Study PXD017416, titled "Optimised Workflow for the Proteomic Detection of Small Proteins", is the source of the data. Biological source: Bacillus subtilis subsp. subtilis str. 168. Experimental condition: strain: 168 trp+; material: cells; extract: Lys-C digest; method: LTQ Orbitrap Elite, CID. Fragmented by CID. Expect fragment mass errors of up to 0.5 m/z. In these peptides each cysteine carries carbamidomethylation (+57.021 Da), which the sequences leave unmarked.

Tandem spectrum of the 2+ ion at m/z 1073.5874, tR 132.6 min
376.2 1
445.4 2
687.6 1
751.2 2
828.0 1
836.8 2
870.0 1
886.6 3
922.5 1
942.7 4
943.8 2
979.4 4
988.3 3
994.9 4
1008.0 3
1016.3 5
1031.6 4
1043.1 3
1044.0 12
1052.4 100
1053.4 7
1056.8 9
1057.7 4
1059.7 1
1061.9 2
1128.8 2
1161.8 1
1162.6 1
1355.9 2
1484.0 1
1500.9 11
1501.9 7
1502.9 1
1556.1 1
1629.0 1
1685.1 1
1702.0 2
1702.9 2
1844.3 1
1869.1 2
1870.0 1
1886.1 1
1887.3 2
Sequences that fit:
1) (+43.01)-DFIVKPFQADRVLEAINK (60%)
2) DFIVK(+43.01)PFQADRVLEAINK (15%)
Fragment assignments under the best match: y13 at 1500.9 | y13 13C at 1501.9 | y8 at 942.7 | y17++ at 994.9 | b14 at 1702.0 | y10 at 1128.8 | b14 13C at 1702.9 | y4 at 445.4 | b16-NH3 at 1869.1 | y8 13C at 943.8 | b16 at 1886.1 | b16-NH3 13C at 1870.0 | y6 at 687.6